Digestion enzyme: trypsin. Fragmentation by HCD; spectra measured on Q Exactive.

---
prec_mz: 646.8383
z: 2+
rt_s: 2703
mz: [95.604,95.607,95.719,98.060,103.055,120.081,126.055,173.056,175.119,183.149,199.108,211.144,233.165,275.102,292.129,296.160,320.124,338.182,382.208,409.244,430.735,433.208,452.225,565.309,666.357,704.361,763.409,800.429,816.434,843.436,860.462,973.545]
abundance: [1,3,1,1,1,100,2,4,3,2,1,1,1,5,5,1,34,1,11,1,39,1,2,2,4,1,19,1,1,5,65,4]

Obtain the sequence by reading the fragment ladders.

The precursor's neutral mass is 1291.662 Da, given m/z 646.8383 and charge 2+.

With water plus a proton (19.018) as the starting point, the y ladder from the C-terminus reads:
y1 175.119: +156.101 = R
y2 338.182: +163.063 = Y
y3 452.225: +114.043 = N
y4 565.309: +113.084 = L/I
y5 666.357: +101.048 = T
y6 763.409: +97.052 = P
y7 860.462: +97.053 = P
y8 973.545: +113.083 = L/I
Step from the final y ion to the whole peptide (MH+): 319.12 = an unread stretch

b series, N-terminal end first, starting from the mass of a proton (1.007):
b2 173.056: +172.049 = perhaps D + G (order unknown)
b3 320.124: +147.068 = F
b4 433.208: +113.084 = L/I

Together the steps give (172.049 Da)FLPPTLNYR, with each open stretch written as its mass. Each L may be isoleucine.

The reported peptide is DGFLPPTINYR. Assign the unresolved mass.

- DG: calculated 172.048, observed 172.049
Total: 1291.656 Da calculated, 1291.662 Da from the precursor.

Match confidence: secure
Annotated peaks: imm. F (120.081), b(2) (173.056), y(1) (175.119), int LP-CO (183.149), int PT (199.108), int LP (211.144), a(3) (292.129), int PPT (296.160), b(3) (320.124), y(2) (338.182), y(6)(2+) (382.208), int LPPT (409.244), y(7)(2+) (430.735), b(4) (433.208), y(3) (452.225), y(4) (565.309), y(5) (666.357), y(6) (763.409), y(7)-NH3 (843.436), y(7) (860.462), y(8) (973.545)